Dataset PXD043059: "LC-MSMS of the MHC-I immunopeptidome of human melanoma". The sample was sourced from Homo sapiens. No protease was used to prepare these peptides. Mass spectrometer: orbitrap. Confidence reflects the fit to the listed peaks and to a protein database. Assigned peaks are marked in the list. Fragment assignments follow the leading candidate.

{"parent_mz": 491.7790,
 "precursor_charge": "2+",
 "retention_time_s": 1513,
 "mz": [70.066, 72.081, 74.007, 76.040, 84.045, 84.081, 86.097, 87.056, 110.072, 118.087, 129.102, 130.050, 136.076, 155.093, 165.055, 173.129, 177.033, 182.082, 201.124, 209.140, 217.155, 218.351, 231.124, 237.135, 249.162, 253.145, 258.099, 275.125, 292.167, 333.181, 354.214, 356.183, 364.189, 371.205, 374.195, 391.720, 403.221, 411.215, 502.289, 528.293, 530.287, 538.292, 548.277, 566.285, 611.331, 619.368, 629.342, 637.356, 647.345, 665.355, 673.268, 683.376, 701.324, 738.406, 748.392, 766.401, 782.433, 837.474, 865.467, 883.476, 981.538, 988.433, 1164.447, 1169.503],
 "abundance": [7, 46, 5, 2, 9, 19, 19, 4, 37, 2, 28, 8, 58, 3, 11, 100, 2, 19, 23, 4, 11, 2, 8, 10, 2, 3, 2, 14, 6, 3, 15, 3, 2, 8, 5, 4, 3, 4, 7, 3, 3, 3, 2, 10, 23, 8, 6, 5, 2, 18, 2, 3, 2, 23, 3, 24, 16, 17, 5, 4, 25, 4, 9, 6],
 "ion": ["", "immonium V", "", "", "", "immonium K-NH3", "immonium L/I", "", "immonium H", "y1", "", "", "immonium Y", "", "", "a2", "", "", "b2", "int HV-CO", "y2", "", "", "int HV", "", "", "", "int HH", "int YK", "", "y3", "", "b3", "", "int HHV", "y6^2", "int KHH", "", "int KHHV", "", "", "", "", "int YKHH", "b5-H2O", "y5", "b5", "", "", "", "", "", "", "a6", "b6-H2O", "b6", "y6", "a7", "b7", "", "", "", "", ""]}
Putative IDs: {"SLYKHHVV": "fairly confident"}
PTMs: none; Molecular formula: C46H71N13O11; Theoretical neutral mass: 981.5396 Da; Precursor error: +3.9 ppm; Matched intensity: 70%; Bonds covered: 5 of 7; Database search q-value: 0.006; Precursor neutral mass: 981.543 Da; Residues the ladder does not order: S1-L2, K4-H5